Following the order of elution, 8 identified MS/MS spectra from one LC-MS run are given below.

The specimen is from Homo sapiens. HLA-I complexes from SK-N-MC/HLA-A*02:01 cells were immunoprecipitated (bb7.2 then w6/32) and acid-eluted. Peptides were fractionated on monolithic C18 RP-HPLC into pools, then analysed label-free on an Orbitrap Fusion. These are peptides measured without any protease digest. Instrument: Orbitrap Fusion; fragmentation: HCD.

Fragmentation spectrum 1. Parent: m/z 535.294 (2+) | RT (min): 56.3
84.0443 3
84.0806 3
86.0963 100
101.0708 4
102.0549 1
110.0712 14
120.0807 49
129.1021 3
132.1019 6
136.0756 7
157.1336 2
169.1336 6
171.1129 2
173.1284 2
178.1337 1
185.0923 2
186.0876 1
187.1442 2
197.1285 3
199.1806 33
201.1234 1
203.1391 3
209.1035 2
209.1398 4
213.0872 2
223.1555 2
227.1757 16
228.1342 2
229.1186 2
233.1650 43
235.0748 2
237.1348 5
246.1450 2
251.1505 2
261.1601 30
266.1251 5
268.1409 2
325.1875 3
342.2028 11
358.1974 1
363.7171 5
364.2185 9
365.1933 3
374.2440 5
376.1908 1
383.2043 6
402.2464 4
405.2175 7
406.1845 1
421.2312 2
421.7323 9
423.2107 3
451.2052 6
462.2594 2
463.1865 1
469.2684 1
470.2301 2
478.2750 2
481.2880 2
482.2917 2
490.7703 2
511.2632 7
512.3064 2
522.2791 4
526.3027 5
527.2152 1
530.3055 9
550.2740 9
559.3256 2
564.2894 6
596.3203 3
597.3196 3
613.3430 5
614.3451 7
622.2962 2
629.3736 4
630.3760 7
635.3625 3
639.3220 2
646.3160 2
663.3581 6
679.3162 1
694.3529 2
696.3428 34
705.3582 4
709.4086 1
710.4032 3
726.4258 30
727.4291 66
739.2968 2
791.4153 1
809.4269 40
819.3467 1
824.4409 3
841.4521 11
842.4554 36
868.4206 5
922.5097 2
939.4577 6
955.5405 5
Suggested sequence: FLIGQGAHVGA
Match probability: 99%
Fragment assignments:
- immonium Q-NH3, 84.04
- immonium L/I, 86.10
- immonium Q, 101.07
- immonium H, 110.07
- immonium F, 120.08
- IG internal, 171.11
- GQ internal, 186.09
- AH internal, 209.10
- HV-CO internal, 209.14
- y3-H2O, 228.13
- a2, 233.17
- HV internal, 237.13
- y3, 246.15
- b2, 261.16
- GAH internal, 266.13
- y4-H2O, 365.19
- b3, 374.24
- y4, 383.20
- y9^2, 405.22
- b9^2, 462.26
- b10^2, 490.77
- y6, 511.26
- b5, 559.33
- y7-NH3, 622.30
- y7, 639.32
- y8-NH3, 679.32
- y8, 696.34
- y9, 809.43
- b8, 824.44
- y10, 922.51
Another precursor seems to contribute: LLDPVQRNL/2 at m/z 534.31, with y1 132.10, b2 227.18, b3 342.20, y3 402.25, y4 530.31, y5 629.37, y6 726.43, y7 841.45

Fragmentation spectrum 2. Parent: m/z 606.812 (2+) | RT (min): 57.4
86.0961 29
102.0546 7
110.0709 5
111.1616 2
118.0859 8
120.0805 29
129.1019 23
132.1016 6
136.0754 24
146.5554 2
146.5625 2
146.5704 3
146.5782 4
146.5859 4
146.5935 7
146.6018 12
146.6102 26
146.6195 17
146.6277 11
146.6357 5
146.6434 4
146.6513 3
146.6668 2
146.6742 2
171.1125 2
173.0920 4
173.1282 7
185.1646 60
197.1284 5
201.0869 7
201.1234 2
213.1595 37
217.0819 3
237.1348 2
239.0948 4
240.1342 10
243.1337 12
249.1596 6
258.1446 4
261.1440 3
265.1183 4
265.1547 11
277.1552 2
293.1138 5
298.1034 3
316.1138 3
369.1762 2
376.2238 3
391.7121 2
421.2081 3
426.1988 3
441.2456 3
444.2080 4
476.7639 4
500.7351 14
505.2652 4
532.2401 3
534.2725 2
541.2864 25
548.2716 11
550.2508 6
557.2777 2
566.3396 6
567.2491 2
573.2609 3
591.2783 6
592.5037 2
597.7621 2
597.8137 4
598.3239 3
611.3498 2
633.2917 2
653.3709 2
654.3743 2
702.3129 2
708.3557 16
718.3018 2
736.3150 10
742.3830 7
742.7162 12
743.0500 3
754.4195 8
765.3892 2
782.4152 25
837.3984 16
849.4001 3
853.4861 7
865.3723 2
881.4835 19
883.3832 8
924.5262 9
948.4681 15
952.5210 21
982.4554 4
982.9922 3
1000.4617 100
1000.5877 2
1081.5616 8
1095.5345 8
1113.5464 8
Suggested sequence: VLYEKEGEFV
Match probability: 99%
Fragment assignments:
- immonium L/I, 86.10
- immonium E, 102.05
- y1, 118.09
- immonium F, 120.08
- immonium Y, 136.08
- a2, 185.16
- b2, 213.16
- EK-H2O internal, 240.13
- LY-CO internal, 249.16
- EK internal, 258.14
- YE-CO internal, 265.12
- y2, 265.15
- LY internal, 277.16
- YE internal, 293.11
- EGE-H2O internal, 298.10
- EGE internal, 316.11
- b3, 376.22
- YEK internal, 421.21
- EKEG internal, 444.21
- y8^2, 500.74
- b4, 505.27
- b9^2, 548.27
- YEKE internal, 550.25
- y9^2, 557.28
- y6, 708.36
- y7, 837.40
- b8, 948.47
- y8-H2O, 982.46
- y8, 1000.46
- b9, 1095.53
- y9, 1113.55

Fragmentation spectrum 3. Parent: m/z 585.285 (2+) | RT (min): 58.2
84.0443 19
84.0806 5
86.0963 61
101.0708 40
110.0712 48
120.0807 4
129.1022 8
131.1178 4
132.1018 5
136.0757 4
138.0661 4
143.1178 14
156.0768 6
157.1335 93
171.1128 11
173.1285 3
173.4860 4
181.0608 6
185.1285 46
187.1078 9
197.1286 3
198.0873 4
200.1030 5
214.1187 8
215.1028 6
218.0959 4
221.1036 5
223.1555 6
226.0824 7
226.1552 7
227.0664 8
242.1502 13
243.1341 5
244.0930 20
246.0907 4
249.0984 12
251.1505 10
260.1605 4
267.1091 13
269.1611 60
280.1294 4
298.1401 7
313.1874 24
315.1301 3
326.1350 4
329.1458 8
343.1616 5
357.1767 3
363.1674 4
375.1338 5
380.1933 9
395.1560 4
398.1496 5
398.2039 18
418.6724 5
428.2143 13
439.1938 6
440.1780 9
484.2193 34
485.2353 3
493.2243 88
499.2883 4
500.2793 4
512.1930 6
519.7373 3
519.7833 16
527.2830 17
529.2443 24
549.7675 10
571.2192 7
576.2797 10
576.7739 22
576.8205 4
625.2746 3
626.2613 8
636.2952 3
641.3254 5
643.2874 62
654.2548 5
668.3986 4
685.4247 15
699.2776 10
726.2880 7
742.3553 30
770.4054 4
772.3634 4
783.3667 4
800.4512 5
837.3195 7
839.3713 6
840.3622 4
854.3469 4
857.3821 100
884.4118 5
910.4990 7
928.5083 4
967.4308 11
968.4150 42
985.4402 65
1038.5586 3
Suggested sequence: ALQDVNMEHL
Match probability: 99%
Fragment assignments:
- immonium E-H2O, 84.04
- immonium L/I, 86.10
- immonium Q, 101.07
- immonium H, 110.07
- y1, 132.10
- a2, 157.13
- b2, 185.13
- DV-CO internal, 187.11
- VN internal, 214.12
- DV internal, 215.10
- NM-CO internal, 218.10
- QD internal, 244.09
- NM internal, 246.09
- EH-H2O internal, 249.10
- y2-H2O, 251.15
- EH internal, 267.11
- y2, 269.16
- b3, 313.19
- DVN internal, 329.15
- QDV internal, 343.16
- LQD internal, 357.18
- y6-NH3^2, 363.17
- NME internal, 375.13
- y3-H2O, 380.19
- MEH internal, 398.15
- y3, 398.20
- b4, 428.21
- y8-H2O^2, 484.22
- y8^2, 493.22
- a5, 499.29
- NMEH internal, 512.19
- b9^2, 519.74
- b5, 527.28
- y4, 529.24
- y9^2, 549.77
- parent-H2O^2, 576.28
- parent-NH3^2, 576.77
- y5-H2O, 625.27
- y5-NH3, 626.26
- b6, 641.33
- y5, 643.29
- y6, 742.36
- b7, 772.36
- y7-H2O, 839.37
- y7-NH3, 840.36
- y7, 857.38
- y8-H2O, 967.43
- y8-NH3, 968.42
- y8, 985.44
Another precursor seems to contribute: GLAQDPKSLQL/2 at m/z 585.33, with b2 171.11, b3 242.15, y2 260.16, b5 485.24, y6 685.42, y7 800.45, b9 910.50, y8 928.51, b10 1038.56

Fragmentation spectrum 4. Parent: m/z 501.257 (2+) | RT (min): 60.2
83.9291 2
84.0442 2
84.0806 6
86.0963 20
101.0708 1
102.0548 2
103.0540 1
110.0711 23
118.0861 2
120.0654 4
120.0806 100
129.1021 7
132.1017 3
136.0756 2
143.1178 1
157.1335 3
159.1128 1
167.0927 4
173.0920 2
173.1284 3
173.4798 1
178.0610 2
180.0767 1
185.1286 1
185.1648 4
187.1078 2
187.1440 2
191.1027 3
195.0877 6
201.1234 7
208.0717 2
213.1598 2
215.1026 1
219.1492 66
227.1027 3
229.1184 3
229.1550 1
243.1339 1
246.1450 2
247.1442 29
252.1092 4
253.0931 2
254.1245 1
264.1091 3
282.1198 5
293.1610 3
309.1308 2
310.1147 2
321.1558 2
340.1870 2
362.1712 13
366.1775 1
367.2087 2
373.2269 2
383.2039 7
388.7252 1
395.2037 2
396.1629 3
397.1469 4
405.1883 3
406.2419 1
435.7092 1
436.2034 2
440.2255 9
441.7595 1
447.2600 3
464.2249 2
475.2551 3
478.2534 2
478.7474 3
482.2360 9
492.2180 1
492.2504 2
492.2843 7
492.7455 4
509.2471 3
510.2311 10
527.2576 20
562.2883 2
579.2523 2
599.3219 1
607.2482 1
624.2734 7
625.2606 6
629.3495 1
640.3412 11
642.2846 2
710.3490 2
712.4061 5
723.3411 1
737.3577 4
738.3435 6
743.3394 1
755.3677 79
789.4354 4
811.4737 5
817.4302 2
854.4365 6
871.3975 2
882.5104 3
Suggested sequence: FVDLSGHNL
Match probability: 99%
Fragment assignments:
- immonium L/I, 86.10
- immonium H, 110.07
- immonium F, 120.08
- y1, 132.10
- GH-CO internal, 167.09
- LS-CO internal, 173.13
- VD-CO internal, 187.11
- GH internal, 195.09
- LS internal, 201.12
- VD internal, 215.10
- a2, 219.15
- y2-NH3, 229.12
- y2, 246.15
- b2, 247.14
- HN internal, 252.11
- SGH-H2O internal, 264.11
- SGH internal, 282.12
- GHN internal, 309.13
- b3, 362.17
- y3-NH3, 366.18
- y3, 383.20
- LSGH internal, 395.20
- SGHN internal, 396.16
- b8^2, 435.71
- y4, 440.23
- a4, 447.26
- b4, 475.26
- parent-H2O^2, 492.25
- parent-NH3^2, 492.75
- y5-H2O, 509.25
- y5-NH3, 510.23
- y5, 527.26
- b5, 562.29
- y6, 640.34
- y7-H2O, 737.36
- y7, 755.37
- y8, 854.44
Another precursor seems to contribute: KLMPEIVAT/2 at m/z 501.29, with y1 120.07, y2 191.10, b3 373.23, b5 599.32, y6 629.35, b6 712.41, b7 811.47, b8 882.51

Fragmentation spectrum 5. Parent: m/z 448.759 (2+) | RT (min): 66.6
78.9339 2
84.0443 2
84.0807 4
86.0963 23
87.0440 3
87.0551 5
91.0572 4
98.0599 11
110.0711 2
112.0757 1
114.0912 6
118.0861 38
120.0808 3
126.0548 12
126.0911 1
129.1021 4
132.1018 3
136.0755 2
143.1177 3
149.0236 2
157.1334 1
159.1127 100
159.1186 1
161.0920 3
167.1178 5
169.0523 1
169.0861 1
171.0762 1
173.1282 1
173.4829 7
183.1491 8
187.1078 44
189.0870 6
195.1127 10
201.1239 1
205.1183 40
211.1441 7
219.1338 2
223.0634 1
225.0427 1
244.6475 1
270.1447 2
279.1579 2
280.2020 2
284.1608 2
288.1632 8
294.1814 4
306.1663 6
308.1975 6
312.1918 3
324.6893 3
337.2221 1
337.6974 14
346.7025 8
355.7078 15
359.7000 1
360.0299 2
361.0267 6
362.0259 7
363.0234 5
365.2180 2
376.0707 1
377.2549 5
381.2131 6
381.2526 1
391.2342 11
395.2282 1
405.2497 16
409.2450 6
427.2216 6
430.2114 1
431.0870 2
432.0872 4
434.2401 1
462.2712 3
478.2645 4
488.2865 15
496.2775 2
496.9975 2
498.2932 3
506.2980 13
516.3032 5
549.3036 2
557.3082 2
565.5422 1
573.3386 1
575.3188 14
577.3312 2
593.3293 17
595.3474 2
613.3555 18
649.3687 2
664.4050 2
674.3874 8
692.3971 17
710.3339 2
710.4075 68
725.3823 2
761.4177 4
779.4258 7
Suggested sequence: SVPPPLTSV
Match probability: 99%
Fragment assignments:
- immonium L/I, 86.10
- y1, 118.09
- a2, 159.11
- TS-CO internal, 161.09
- PP-CO internal, 167.12
- TS-H2O internal, 171.08
- PL-CO internal, 183.15
- b2, 187.11
- TS internal, 189.09
- PP internal, 195.11
- y2, 205.12
- PL internal, 211.14
- b3, 284.16
- VPP internal, 294.18
- y3, 306.17
- PPL internal, 308.20
- PLT internal, 312.19
- b4, 381.21
- VPPP internal, 391.23
- PPPL internal, 405.25
- PPLT internal, 409.25
- b5, 478.26
- PPLTS internal, 496.28
- y5-H2O, 498.29
- PPPLT internal, 506.30
- y5, 516.30
- b6-H2O, 573.34
- PPPLTS internal, 593.33
- y6-H2O, 595.35
- y6, 613.36
- a7, 664.41
- b7-H2O, 674.39
- b7, 692.40
- y7, 710.41
- b8-H2O, 761.42
- b8, 779.43

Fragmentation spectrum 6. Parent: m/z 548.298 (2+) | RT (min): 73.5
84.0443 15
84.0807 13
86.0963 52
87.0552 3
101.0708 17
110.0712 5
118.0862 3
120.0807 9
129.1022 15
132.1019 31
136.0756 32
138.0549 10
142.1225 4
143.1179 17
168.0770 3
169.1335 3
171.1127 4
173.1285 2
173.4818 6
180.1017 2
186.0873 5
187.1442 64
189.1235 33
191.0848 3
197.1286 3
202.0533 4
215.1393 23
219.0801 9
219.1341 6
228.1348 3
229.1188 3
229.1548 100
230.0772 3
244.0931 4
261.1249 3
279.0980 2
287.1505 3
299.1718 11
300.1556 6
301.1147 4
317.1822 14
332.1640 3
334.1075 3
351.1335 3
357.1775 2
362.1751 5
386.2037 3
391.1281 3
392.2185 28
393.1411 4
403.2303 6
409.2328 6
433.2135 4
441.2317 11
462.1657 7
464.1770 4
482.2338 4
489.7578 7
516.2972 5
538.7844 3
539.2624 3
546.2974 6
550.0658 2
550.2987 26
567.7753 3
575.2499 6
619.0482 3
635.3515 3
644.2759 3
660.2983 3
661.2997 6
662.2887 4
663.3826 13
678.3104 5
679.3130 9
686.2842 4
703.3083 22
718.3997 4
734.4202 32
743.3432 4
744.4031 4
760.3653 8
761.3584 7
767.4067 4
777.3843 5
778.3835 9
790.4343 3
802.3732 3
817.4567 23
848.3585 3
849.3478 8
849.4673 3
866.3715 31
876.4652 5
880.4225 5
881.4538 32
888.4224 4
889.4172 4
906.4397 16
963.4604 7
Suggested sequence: TLM[+15.9949]AIFREV
Match probability: 99%
Fragment assignments:
- immonium E-H2O, 84.04
- immonium L/I, 86.10
- y1, 118.09
- immonium F, 120.08
- a2, 187.14
- b2-H2O, 197.13
- b2, 215.14
- y2-H2O, 229.12
- LM[+15.9949]A internal, 332.16
- b3, 362.18
- y3-NH3, 386.20
- y3, 403.23
- y7-CH4SO^2, 409.23
- b4, 433.21
- y7^2, 441.23
- b8^2, 489.76
- parent-CH4SO^2, 516.30
- b5, 546.30
- y4, 550.30
- y5, 663.38
- y6, 734.42
- y7-CH4SO, 817.46
- b7, 849.47
- y7, 881.45

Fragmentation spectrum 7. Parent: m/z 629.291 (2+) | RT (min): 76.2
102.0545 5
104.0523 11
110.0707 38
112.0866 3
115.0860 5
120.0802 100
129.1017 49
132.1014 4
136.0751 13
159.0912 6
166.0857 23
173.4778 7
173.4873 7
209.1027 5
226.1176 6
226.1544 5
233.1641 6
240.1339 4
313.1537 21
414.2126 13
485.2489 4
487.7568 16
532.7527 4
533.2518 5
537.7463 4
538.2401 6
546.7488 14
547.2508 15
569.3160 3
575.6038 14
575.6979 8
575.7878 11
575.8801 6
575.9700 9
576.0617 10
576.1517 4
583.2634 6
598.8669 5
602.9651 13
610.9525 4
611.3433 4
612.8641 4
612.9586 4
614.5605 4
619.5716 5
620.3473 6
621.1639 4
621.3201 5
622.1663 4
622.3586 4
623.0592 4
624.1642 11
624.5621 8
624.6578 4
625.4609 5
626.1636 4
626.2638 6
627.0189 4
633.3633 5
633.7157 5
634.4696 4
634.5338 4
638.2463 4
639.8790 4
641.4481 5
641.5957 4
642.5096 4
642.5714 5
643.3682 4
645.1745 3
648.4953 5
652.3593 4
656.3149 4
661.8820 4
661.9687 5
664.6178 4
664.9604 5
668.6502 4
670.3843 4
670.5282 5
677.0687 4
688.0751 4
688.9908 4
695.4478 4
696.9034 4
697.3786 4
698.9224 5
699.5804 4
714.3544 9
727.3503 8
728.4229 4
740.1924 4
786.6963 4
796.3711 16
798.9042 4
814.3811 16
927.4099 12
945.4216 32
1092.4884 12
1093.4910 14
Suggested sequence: YLHANGASMFF
Match probability: 99%
Fragment assignments:
- immonium M, 104.05
- immonium H, 110.07
- immonium F, 120.08
- immonium Y, 136.08
- y1, 166.09
- HA internal, 209.10
- y2, 313.15
- b3, 414.21
- b4, 485.25
- b10-H2O^2, 537.75
- b10-NH3^2, 538.24
- b10^2, 546.75
- b10^2 M+1, 547.25
- b6, 656.31
- b7, 727.35
- b8-H2O, 796.37
- b8, 814.38
- b9-H2O, 927.41
- b9, 945.42
- b10, 1092.49
- b10 M+1, 1093.49

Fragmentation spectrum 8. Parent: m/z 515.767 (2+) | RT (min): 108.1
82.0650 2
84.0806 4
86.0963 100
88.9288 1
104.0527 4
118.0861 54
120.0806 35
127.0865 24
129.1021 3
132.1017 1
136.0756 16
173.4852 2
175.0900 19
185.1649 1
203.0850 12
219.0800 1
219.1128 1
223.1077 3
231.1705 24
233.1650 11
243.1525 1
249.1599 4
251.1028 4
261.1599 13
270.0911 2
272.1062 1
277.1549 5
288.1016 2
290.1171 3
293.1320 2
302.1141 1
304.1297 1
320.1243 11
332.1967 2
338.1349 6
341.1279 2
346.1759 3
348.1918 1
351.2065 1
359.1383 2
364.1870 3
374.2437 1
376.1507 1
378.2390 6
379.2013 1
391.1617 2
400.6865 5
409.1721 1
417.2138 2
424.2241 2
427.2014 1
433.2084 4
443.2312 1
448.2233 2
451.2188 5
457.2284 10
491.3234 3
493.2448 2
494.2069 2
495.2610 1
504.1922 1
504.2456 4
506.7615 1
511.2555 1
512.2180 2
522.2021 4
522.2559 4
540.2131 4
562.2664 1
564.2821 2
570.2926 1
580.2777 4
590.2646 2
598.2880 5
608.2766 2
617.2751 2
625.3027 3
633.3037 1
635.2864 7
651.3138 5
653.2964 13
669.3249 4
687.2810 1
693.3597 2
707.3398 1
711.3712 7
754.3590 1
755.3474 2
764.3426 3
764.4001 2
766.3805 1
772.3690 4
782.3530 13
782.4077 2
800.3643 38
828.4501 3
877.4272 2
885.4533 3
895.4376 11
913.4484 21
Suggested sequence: AMSSYLFIV
Match probability: 99%
Fragment assignments:
- immonium L/I, 86.10
- immonium M, 104.05
- y1, 118.09
- immonium F, 120.08
- immonium Y, 136.08
- a2, 175.09
- b2, 203.09
- MS internal, 219.08
- SY-CO internal, 223.11
- y2, 231.17
- LF-CO internal, 233.17
- YL-CO internal, 249.16
- SY internal, 251.10
- LF internal, 261.16
- b3-H2O, 272.11
- YL internal, 277.15
- b3, 290.12
- SSY-H2O internal, 320.12
- SSY internal, 338.13
- SYL-H2O internal, 346.18
- b4-H2O, 359.14
- SYL internal, 364.19
- LFI internal, 374.24
- y3, 378.24
- YLF internal, 424.22
- SSYL internal, 451.22
- y4, 491.32
- parent-H2O^2, 506.76
- SYLF internal, 511.26
- a5, 512.22
- b5-H2O, 522.20
- b5, 540.21
- a6, 625.30
- b6-H2O, 635.29
- b6, 653.30
- a7, 772.37
- b7-H2O, 782.35
- b7, 800.36
- y7, 828.45
- a8, 885.45
- b8-H2O, 895.44
- b8, 913.45